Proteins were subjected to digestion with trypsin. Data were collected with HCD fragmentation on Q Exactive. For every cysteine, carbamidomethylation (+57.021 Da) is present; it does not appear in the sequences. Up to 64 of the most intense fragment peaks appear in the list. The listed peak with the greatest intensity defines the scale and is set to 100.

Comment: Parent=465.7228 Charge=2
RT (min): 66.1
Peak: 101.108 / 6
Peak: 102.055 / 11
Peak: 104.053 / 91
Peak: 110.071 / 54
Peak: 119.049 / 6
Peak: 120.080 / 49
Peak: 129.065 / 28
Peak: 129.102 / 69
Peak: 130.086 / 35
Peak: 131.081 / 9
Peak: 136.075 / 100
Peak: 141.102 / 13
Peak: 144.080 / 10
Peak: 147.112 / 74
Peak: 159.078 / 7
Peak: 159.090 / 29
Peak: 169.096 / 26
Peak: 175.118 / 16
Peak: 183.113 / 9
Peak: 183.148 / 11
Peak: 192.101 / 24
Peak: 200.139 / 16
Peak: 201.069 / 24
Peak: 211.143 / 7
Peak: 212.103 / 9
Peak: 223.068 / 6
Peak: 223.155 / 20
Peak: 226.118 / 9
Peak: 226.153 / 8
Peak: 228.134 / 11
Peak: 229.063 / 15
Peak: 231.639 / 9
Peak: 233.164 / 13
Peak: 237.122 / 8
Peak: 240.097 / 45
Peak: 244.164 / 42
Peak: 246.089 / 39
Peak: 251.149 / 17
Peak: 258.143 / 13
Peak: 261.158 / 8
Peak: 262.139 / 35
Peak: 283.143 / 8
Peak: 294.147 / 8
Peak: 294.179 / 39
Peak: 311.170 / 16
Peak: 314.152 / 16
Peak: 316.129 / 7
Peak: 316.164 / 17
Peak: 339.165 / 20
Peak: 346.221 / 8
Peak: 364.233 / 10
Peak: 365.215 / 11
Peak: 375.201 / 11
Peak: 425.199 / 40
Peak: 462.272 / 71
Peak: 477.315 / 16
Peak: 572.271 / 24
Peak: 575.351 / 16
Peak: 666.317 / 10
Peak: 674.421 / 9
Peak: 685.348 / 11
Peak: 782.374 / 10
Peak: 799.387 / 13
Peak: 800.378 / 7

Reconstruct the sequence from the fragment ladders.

Precursor m/z = 465.7228, charge = 2+, neutral mass = 929.431 Da.

y series from the C-terminal end, starting value H2O + H+ (19.018):
y1 147.112: +128.094 = K
y2 262.139: +115.027 = D
y3 425.199: +163.060 = Y
y4 572.271: +147.072 = F
y5 685.348: +113.077 = L/I
y6 799.387: +114.039 = N
From the last y ion up to MH+: 131.05 = M

Match: MNIFYDK, calculated mass 929.432 Da. The steps do not tell L from I, so the letters chosen there are not shown by the ladders.

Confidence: high
What each peak is:
imm K	101.11
imm M	104.05
imm F	120.08
y_1-18	129.10
y_1-17	130.09
imm Y	136.08
y_1	147.11
b_2-17	229.06
b_2	246.09
y_2	262.14
internal NIF	375.20
y_3	425.20
y_4	572.27
y_5	685.35
y_6-17	782.37
y_6	799.39